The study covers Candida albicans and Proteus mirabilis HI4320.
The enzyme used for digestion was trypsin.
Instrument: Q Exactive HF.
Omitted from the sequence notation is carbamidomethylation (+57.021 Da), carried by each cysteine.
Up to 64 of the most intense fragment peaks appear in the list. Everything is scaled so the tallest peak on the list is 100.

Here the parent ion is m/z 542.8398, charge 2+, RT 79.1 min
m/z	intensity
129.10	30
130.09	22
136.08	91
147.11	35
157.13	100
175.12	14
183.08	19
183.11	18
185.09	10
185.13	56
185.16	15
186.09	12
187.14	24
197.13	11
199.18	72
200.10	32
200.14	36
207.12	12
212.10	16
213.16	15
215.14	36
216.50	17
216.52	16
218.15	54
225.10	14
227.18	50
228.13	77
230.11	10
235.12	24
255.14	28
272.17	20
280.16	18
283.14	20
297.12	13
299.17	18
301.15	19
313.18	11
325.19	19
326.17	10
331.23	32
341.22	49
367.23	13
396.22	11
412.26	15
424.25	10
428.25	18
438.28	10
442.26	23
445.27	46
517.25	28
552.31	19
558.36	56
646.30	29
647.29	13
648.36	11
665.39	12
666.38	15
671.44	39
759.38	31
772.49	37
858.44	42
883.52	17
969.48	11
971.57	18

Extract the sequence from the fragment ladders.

Precursor record: m/z 542.8398 | charge 2+ | neutral mass 1083.665 Da.

y series, read from the C-terminus, starting from water plus a proton (19.018):
y1 147.11: +128.09 = K
y2 218.15: +71.04 = A
y3 331.23: +113.08 = L/I
y4 445.27: +114.04 = N
y5 558.36: +113.09 = L/I
y6 671.44: +113.08 = L/I
y7 772.49: +101.05 = T
y9 971.57: +199.08 = perhaps A + Q (order unknown)
How far from the last y ion to MH+? 113.10 = L/I

The b-ion series, read from the N-terminus, with a start of 1.007 (one proton):
b2 185.13: +184.12 = perhaps A + L/I (order unknown)
b3 313.18: +128.05 = Q

Between the cleavages of b 185.13 and y 971.57, by the precursor mass: 71.02 = A

The matched peptide is IAQTLLNLAK, calculated mass 1083.665 Da. These steps cannot tell L from I.

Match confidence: confident
Fragment ions: 147.11: y1+, 218.15: y2+, 331.23: y3+, 445.27: y4+, 558.36: y5+, 671.44: y6+, 772.49: y7+, 971.57: y9+, 185.13: b2+, 313.18: b3+, 129.10: y1-H2O+, 130.09: y1-NH3+, 200.14: y2-H2O+, 428.25: y4-NH3+, 883.52: y8-NH3+, 442.26: y8-NH3++, 396.22: b4-H2O+, 157.13: a2+, 283.14: internal AQT-H2O, 299.17: internal NLA, 301.15: internal AQT, 341.22: internal LLN, 412.26: internal LNLA